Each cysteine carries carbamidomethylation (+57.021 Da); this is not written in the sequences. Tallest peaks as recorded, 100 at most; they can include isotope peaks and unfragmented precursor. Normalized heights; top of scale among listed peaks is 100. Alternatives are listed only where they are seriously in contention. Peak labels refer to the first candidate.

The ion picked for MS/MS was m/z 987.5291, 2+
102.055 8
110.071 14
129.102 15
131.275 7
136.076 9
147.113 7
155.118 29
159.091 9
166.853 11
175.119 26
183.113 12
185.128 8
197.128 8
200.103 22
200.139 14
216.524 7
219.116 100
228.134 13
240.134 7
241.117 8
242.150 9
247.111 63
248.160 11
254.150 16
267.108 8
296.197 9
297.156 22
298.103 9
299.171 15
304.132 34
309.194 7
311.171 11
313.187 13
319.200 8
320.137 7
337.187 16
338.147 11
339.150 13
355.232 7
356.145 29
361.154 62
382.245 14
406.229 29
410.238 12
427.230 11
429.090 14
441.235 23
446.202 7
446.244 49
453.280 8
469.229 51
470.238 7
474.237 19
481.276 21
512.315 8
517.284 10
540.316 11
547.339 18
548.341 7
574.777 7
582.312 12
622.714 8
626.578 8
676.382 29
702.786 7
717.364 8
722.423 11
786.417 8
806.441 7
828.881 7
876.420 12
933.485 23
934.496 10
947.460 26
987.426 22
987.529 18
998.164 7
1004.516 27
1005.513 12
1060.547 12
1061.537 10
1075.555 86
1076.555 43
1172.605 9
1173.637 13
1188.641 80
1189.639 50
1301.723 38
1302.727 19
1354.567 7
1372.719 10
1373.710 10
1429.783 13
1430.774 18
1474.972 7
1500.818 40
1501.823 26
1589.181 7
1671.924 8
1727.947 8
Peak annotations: 219.116 -> a2+, 1075.555 -> y9+, 1188.641 -> y10+, 247.111 -> b2+, 361.154 -> b4+, 1189.639 -> y10+ isotope, 446.244 -> a5+, 1076.555 -> y9+ isotope, 1500.818 -> y13+, 1301.723 -> y11+, 304.132 -> b3+, 676.382 -> y5+, 1004.516 -> y8+, 1501.823 -> y13+ isotope, 933.485 -> y7+, 297.156 -> b4-CH4SO+, 481.276 -> b6-CH4SO+, 1302.727 -> y11+ isotope, 474.237 -> b5+, 987.529 -> prec++, 547.339 -> y4+, 299.171 -> internal-GGIA, 129.102 -> y1-H2O+, 313.187 -> internal-IAQ, 1429.783 -> y12+, 228.134 -> internal-GGI, 1005.513 -> y8+ isotope, 410.238 -> b5-CH4SO+, 183.113 -> b2-CH4SO+, 722.423 -> b8-CH4SO+, 934.496 -> y7+ isotope, 242.150 -> internal-GIA, 786.417 -> b8+, 102.055 -> Imm-E, 1727.947 -> y16+, 240.134 -> b3-CH4SO+, 147.113 -> y1+, 548.341 -> y4+ isotope, 355.232 -> internal-QII
Hits:
- M(+15.99)VGGIAQIIAAQEEMLRK, probability 99%
Modifications: oxidation on M1
Formula: C84H148N24O26S2
Error: -0.1 ppm
From protein: Talin-1 (TLN1, Q9Y490)
Protein positions: 2494-2511
Species: Homo sapiens
Neutral mass: 1973.044 Da

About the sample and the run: Organism: Homo sapiens. Sample conditions: clinical group: histologically normal; time: adult; material: platelets; extract: SDS-PAGE gel protein fractionation; method: gel fractionation, LTQ Orbitrap Velos; fraction: 37. Protein digestion was performed with trypsin. Dissociation method: HCD.